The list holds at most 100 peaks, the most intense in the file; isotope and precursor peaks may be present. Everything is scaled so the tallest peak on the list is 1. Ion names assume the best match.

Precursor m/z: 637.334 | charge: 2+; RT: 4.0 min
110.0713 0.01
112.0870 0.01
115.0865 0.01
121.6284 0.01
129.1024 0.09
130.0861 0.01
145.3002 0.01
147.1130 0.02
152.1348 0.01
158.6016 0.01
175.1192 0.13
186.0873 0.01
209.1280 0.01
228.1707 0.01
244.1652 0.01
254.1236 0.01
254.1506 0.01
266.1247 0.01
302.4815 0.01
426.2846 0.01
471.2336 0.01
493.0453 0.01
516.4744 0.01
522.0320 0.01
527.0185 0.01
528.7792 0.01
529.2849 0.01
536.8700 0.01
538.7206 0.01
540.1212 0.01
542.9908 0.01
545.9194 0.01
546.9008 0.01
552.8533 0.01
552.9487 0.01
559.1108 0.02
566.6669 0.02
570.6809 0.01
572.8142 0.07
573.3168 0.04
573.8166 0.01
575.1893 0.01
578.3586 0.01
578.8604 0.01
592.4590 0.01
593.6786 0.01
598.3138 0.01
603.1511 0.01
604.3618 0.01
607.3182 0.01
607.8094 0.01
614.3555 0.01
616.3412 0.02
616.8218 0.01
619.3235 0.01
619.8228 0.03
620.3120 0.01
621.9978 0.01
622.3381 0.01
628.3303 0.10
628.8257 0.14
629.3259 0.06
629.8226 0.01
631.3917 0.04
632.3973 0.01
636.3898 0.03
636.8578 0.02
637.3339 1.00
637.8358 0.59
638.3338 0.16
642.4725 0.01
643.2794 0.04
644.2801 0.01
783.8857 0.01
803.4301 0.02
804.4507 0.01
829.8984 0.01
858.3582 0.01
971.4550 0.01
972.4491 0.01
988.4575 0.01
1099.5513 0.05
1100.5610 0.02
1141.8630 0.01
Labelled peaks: 175.1192 -> y1 | 631.3917 -> y6 | 803.4301 -> y8 | 572.8142 -> y12++ | 471.2336 -> b5 | 643.2794 -> b7 | 971.4550 -> b11 | 1099.5513 -> b12 | 528.7792 -> y11-NH3++ | 628.3303 -> p-H2O++ | 628.8257 -> p-NH3++ | 637.3339 -> p++ | 186.0873 -> internal AGG | 112.0870 -> immonium R-NH3 | 529.2849 -> y11-NH3++ iso1 | 573.3168 -> y12++ iso1 | 573.8166 -> y12++ iso2 | 629.3259 -> p-NH3++ iso1 | 629.8226 -> p-NH3++ iso2 | 632.3973 -> y6 iso1 | 637.8358 -> p++ iso1 | 638.3338 -> p++ iso2 | 644.2801 -> b7 iso1 | 1100.5610 -> b12 iso1
Peptide candidates:
#1 EAGGRGDASGLKR (98%)
Calculated monoisotopic mass: 1272.6535 Da
Bond coverage: 5 of 12
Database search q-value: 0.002

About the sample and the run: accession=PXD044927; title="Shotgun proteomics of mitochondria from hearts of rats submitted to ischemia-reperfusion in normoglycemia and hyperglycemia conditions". The biological source of the sample is Rattus norvegicus. Conditions of this sample: material: cardiac mitochondria; treatment: ex vivo ischemia-reperfusion; medium: hyperglycemic Krebs-Henseleit buffer. Digested with trypsin. Instrument | Q Exactive HF.